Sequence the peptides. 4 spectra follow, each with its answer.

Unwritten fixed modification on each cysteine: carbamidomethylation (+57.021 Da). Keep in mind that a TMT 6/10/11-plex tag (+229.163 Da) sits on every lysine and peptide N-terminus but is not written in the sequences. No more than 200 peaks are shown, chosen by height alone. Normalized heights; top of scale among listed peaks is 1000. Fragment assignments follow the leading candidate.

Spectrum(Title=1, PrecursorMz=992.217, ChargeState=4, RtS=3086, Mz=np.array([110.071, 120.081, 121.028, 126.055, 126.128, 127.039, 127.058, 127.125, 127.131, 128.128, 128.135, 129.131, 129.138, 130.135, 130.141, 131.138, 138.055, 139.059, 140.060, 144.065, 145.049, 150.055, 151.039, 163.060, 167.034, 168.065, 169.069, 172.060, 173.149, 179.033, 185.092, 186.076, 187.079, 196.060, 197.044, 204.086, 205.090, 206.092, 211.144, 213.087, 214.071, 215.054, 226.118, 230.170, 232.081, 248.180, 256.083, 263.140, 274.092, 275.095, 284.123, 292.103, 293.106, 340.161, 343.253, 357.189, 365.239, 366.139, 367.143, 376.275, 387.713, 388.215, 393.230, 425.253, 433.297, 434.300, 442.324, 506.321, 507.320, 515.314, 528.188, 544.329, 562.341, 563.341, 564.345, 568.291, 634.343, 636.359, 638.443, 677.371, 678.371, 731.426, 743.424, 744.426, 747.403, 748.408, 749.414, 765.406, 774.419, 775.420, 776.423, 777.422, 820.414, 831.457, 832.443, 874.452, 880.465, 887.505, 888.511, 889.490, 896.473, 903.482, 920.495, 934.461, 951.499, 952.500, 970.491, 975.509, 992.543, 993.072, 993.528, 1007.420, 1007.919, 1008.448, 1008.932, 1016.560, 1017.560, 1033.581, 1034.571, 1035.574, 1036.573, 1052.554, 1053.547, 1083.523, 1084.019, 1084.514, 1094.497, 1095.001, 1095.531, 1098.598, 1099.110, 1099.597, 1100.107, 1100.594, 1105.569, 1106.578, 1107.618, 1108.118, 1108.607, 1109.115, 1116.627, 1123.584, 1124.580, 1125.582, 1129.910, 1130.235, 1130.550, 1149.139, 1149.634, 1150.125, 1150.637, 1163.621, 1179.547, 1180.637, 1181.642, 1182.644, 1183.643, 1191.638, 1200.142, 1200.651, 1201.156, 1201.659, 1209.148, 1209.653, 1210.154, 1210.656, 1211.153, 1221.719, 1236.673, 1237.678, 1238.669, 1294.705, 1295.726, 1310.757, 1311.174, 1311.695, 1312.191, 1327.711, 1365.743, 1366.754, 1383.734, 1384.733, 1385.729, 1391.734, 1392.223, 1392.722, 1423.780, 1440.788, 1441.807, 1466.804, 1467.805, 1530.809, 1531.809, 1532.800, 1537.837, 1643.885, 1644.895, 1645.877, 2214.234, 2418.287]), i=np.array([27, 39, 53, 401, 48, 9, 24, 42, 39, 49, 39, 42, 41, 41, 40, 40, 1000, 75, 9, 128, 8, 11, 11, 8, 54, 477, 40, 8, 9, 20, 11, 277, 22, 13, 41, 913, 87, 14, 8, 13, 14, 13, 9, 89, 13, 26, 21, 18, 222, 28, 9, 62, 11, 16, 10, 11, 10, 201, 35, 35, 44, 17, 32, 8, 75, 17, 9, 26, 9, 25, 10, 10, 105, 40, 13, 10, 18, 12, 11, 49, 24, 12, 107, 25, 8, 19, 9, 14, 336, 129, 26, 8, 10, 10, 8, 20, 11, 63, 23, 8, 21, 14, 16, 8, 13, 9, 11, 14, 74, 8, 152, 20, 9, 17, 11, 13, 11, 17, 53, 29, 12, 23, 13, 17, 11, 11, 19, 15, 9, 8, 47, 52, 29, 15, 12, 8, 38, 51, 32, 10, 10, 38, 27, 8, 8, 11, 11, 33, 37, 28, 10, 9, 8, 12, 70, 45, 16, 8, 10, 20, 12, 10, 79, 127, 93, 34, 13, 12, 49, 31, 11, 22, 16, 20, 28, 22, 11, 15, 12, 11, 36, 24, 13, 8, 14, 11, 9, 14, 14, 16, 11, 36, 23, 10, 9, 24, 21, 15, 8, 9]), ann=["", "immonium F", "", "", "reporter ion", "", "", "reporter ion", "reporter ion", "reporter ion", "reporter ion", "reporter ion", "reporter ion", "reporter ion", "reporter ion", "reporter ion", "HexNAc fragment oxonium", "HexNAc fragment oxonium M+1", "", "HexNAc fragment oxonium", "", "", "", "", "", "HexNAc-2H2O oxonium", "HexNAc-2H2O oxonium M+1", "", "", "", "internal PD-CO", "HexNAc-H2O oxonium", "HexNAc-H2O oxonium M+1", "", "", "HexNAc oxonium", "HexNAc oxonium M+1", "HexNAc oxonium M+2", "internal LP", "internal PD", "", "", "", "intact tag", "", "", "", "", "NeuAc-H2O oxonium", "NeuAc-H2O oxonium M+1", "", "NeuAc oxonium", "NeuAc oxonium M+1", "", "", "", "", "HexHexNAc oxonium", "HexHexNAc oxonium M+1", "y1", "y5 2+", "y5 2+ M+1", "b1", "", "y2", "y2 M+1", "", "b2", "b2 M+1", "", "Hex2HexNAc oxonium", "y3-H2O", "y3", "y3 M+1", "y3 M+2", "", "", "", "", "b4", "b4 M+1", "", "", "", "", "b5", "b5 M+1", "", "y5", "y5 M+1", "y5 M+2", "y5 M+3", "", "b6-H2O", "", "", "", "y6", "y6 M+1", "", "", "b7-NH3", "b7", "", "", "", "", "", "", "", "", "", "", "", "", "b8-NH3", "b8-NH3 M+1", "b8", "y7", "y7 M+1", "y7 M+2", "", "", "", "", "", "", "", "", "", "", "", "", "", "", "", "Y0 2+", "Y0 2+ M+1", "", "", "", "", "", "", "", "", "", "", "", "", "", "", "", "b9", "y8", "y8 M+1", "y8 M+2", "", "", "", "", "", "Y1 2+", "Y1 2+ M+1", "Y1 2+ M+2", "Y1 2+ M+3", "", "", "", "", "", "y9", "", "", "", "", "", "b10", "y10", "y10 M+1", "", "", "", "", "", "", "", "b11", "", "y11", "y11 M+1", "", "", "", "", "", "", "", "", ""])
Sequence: YLGN[Glycan:HexNAc4Hex4NeuAc1]ATAIFFLPDEGK
Estimated probability: 0.90
Share of listed intensity explained: 70%; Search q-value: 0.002; Precursor neutral mass: 3964.839 Da; Order taken from the database: G3-N4, P12-D13

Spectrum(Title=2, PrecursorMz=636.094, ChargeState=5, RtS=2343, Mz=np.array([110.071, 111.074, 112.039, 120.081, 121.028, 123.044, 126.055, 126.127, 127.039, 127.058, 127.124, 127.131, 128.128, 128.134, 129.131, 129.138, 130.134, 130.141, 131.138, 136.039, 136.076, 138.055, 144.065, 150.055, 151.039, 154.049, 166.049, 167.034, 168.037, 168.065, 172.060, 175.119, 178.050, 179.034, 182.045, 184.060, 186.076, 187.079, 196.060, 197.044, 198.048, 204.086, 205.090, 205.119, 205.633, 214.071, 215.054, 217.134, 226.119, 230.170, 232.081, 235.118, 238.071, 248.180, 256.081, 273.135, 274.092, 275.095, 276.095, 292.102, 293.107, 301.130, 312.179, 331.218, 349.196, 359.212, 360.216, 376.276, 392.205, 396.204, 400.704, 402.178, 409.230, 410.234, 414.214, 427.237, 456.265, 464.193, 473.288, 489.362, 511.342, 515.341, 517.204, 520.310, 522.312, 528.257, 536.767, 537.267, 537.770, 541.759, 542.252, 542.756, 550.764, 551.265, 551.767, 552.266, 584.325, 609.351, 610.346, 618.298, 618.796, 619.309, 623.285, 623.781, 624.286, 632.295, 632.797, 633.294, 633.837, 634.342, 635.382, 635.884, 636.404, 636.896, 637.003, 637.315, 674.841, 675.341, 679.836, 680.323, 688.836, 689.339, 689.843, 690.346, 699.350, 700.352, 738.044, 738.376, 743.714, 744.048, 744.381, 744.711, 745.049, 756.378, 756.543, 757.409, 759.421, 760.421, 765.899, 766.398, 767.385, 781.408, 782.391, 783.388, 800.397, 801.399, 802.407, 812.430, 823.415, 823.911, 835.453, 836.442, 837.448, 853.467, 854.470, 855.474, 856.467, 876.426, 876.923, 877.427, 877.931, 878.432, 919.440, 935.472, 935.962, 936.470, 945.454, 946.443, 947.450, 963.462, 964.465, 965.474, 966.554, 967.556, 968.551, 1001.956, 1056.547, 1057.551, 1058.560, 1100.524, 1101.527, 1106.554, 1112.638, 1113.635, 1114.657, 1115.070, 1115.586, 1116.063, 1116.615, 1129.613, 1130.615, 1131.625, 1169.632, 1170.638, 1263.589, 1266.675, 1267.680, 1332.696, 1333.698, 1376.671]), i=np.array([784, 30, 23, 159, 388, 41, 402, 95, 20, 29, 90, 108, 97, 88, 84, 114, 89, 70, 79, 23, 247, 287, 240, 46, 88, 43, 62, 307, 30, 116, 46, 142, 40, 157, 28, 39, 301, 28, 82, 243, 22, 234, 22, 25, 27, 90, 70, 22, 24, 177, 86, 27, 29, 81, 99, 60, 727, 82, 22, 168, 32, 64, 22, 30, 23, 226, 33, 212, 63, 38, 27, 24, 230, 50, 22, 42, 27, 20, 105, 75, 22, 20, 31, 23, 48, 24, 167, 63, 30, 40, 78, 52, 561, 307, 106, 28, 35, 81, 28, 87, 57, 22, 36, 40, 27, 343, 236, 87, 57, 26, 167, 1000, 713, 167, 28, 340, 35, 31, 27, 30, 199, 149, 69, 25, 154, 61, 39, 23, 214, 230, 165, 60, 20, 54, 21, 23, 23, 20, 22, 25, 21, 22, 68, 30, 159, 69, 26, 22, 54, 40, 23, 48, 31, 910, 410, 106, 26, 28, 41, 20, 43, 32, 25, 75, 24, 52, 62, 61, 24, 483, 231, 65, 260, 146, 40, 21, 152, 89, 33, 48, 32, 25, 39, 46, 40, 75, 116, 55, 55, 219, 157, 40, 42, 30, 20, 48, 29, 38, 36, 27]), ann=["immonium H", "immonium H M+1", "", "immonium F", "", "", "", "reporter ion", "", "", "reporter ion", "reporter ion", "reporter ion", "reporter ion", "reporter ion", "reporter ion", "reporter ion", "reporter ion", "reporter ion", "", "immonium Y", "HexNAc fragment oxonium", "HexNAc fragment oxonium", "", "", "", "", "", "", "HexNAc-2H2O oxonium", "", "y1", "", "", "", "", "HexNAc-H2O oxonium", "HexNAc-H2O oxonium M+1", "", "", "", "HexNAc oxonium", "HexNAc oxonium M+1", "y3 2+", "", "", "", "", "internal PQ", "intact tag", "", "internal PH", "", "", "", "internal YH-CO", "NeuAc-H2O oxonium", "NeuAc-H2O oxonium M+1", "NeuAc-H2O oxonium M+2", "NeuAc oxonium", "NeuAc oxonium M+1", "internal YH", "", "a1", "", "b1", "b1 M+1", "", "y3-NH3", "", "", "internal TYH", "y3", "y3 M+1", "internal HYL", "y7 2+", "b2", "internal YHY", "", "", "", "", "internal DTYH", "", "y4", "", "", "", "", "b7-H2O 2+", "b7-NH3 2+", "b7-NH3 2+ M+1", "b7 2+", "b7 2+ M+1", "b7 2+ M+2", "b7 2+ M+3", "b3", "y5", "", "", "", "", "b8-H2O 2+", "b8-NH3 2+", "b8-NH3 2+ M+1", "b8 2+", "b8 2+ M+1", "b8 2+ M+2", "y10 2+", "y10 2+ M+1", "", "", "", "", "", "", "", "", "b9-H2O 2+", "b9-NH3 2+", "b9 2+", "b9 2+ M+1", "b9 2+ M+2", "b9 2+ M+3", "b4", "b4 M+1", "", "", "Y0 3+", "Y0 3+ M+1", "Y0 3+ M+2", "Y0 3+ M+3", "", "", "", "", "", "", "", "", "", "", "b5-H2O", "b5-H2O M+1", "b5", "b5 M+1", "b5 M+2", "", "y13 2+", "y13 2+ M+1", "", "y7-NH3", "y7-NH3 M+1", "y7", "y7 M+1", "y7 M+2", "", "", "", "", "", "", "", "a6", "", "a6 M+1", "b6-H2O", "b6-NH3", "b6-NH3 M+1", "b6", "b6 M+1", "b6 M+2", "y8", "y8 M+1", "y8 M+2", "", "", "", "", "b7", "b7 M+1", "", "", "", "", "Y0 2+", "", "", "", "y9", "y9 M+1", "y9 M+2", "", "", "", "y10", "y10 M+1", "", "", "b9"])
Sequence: EPQDTYHYLPFSLPHR + O-linked sugar of composition HexNAc1Hex1NeuAc2 (+947.323 Da) (site open)
Estimated probability: 0.90
Precursor neutral mass: 3175.434 Da

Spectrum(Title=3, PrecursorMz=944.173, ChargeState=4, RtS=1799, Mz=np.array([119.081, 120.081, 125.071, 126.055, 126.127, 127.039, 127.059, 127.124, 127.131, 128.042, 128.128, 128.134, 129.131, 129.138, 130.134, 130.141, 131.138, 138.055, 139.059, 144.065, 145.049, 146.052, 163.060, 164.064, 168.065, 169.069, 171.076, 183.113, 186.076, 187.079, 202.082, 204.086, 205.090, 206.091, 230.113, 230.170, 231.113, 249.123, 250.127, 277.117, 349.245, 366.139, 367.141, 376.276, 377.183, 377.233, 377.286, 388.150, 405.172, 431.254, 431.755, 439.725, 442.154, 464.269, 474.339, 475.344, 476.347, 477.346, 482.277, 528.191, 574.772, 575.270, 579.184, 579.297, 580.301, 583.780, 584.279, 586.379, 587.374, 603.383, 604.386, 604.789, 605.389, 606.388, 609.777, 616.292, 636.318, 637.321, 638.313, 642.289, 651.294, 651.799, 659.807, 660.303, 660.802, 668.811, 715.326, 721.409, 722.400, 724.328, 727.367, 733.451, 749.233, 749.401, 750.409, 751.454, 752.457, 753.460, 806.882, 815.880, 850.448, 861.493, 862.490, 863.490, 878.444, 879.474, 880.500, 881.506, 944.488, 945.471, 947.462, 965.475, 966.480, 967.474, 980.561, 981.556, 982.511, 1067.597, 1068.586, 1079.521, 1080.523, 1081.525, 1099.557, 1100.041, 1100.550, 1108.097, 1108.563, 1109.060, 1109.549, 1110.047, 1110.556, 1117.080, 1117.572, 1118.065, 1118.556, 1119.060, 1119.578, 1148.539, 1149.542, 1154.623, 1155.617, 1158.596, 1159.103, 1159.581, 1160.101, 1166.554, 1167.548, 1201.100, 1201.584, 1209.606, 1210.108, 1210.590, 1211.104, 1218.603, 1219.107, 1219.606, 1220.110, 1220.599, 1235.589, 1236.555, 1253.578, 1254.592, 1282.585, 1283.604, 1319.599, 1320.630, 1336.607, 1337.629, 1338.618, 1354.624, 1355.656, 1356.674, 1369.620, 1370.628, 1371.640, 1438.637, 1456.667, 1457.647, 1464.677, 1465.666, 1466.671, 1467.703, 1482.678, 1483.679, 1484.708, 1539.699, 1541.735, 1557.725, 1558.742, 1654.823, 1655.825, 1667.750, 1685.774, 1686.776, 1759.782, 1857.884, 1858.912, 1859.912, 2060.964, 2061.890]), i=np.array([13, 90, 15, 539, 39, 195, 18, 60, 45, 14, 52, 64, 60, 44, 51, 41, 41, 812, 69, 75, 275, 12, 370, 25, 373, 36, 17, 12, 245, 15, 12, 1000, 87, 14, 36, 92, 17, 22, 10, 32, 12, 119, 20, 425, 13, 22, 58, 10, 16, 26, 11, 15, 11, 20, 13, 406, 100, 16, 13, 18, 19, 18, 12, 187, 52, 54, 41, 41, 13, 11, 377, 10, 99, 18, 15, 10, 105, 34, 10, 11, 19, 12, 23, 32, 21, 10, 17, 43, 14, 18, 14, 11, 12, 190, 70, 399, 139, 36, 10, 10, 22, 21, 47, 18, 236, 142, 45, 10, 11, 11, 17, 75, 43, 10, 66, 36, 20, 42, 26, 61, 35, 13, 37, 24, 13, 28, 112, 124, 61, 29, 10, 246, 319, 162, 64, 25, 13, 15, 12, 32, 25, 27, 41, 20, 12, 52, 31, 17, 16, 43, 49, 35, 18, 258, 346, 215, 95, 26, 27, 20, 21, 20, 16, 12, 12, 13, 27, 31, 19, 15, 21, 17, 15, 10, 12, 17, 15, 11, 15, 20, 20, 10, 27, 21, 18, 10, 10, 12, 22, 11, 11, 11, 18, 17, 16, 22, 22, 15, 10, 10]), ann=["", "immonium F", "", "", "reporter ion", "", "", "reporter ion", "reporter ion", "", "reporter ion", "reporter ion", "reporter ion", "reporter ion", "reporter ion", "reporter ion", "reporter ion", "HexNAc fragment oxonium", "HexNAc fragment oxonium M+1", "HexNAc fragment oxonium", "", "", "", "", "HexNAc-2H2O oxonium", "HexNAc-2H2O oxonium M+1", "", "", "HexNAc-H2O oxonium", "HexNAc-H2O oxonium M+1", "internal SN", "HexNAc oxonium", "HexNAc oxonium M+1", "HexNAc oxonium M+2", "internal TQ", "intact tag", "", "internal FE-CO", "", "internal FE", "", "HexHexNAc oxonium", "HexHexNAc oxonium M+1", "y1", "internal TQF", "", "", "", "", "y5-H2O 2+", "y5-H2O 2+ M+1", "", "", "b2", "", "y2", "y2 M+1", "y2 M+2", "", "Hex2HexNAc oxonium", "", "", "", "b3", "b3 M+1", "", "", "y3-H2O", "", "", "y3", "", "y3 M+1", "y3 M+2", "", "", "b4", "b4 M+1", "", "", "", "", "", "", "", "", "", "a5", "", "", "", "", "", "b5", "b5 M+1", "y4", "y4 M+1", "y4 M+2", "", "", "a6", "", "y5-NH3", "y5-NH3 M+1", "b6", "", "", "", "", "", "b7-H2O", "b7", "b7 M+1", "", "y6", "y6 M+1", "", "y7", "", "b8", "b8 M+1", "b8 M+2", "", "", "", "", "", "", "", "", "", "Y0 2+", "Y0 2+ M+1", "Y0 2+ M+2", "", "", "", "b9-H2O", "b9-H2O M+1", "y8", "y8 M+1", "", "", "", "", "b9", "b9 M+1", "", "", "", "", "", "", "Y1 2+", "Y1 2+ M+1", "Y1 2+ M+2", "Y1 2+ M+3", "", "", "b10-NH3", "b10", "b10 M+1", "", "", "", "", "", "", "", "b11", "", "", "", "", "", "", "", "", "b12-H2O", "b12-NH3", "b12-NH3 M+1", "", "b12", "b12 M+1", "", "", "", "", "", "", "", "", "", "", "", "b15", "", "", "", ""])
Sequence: FSDGLESN[Glycan:HexNAc2Hex7]SSTQFEVK
Estimated probability: 0.90
Share of listed intensity explained: 71%; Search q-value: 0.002; Precursor neutral mass: 3772.663 Da; Order taken from the database: F1-S2

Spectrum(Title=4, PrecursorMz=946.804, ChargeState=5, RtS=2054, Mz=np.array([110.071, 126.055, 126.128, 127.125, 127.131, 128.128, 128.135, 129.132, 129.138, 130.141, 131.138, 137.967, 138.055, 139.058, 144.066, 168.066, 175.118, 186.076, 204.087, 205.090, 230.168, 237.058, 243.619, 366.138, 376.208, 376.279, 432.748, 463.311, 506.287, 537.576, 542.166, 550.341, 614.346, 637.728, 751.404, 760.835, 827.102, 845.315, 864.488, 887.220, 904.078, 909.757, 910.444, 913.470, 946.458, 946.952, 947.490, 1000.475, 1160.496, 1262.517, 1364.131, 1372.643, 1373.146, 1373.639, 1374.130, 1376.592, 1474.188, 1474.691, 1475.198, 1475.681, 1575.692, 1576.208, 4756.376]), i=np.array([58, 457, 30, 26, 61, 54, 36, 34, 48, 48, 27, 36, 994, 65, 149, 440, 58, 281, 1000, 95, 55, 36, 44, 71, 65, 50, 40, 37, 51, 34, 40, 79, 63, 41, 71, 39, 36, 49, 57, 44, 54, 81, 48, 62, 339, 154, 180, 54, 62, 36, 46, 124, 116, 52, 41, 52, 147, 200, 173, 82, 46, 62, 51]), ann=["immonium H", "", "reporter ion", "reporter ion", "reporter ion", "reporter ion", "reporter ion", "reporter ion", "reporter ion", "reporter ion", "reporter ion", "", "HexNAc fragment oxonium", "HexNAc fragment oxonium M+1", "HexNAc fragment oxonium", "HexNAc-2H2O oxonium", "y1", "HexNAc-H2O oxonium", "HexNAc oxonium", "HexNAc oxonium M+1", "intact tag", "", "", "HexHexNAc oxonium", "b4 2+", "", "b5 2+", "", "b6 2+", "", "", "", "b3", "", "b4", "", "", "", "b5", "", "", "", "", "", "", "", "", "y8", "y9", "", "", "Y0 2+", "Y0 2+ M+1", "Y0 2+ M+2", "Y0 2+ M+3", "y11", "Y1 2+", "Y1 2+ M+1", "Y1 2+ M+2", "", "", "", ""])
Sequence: QQQHLFGSNVTDCSGNFCLFR, glycosylated (about 1986 Da of glycan, composition uncertain)
Estimated probability: 0.90
Precursor neutral mass: 4728.984 Da

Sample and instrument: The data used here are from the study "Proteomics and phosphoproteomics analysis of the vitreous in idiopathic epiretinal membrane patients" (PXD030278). The material is from Homo sapiens. Enzyme used for proteolysis: trypsin. Setup: Orbitrap Exploris 480, HCD.